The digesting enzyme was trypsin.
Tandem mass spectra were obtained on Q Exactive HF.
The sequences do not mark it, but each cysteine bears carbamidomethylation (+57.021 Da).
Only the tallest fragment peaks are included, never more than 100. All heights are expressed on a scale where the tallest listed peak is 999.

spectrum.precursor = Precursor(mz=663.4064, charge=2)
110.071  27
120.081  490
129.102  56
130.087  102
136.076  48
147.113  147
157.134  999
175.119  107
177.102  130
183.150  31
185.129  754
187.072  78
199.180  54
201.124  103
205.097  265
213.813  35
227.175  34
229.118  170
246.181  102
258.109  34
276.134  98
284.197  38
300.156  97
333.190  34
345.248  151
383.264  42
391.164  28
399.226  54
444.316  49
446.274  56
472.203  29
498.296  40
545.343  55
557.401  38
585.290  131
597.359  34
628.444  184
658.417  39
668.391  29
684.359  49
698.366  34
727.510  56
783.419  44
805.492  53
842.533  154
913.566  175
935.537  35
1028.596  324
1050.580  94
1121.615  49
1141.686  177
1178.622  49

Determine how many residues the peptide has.
Residues: 13.

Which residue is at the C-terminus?
Lysine [K].

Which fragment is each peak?
129.102 y1-H2O
130.087 y1-NH3
147.113 y1
157.134 a2
185.129 b2
187.072 internal DA
199.180 internal LL-CO
201.124 internal LD-CO
227.175 internal LL
229.118 internal LD
246.181 y2
284.197 internal VAL
300.156 internal LDA
345.248 y3
383.264 internal VALV
399.226 internal DVAL
444.316 y4
557.401 y5
628.444 y6
698.366 b7
727.510 y7
842.533 y8
913.566 y9
1028.596 y10
1141.686 y11

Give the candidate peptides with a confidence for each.
- ALLDADVALVVVK	confident
Looks chimeric with: FGADEFLVLSAR, charge 2, m/z 662.85; its peaks: y1 175.119, b2 205.097, b3 276.134, y3 333.190, y4 446.274, y5 545.343, y7 805.492